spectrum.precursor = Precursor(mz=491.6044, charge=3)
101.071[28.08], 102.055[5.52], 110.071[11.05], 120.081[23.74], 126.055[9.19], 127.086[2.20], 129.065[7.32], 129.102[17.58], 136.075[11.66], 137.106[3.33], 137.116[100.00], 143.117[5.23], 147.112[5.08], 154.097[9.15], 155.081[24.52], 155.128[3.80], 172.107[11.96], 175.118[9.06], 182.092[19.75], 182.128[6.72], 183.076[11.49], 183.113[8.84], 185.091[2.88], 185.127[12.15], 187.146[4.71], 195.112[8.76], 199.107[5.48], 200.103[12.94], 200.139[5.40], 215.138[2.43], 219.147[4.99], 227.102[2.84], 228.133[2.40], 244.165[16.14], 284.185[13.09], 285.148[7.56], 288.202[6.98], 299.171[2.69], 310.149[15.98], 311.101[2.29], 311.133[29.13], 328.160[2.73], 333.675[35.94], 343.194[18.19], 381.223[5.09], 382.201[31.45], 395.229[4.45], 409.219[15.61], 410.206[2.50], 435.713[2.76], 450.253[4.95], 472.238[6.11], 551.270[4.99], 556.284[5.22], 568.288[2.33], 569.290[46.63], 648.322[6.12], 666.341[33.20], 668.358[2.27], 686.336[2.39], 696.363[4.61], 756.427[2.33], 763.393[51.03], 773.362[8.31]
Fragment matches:
101.071 a1
102.055 imm. E
120.081 imm. F
172.107 a2
182.092 b2-H2O
183.076 b2-NH3
185.127 y1
195.112 int(PP)
199.107 int(PE-CO)
200.103 b2
200.139 int(QV-CO)
227.102 int(PE)
228.133 int(QV)
284.185 int(FK[Label:13C(6)15N(2)])
285.148 y5++
299.171 int(AQV)
310.149 b3-H2O
311.133 b3-NH3
328.160 b3
333.675 y6++
343.194 y3
382.201 y7++
395.229 b7-H2O++
409.219 b4-H2O
410.206 b4-NH3
450.253 y8++
472.238 y4
556.284 b5-H2O
569.290 y5
666.341 y6
763.393 y7
Leading candidate: QAQVFK[Label:13C(6)15N(2)]PPPEGTR[Label:13C(6)15N(4)]
Confidence in the match: near certain, 99%
Formula: C53[13C]12H103N13[15N]6O19 | Calculated mass: 1471.7902 Da | Intensity explained: 60% | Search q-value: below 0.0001 | Protein: Probable ATP-dependent RNA helicase DHX37 (DHX37, Q8IY37) | Species: Homo sapiens | Order taken from the database: Q1-A2, V4-F5, G11-T12

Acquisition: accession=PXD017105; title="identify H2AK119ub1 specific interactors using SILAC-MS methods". The sample was taken from Homo sapiens. Conditions of this sample: strain: HEK293T; material: nuclear extract pull-down; extract: mononucleosome pull-down, in-gel digest; bait: H2AK119ub1 mononucleosome and unmodified H2A mononucleosome mixed. The peptides result from digestion with trypsin. The instrument in this experiment was Q Exactive; ions were fragmented by HCD.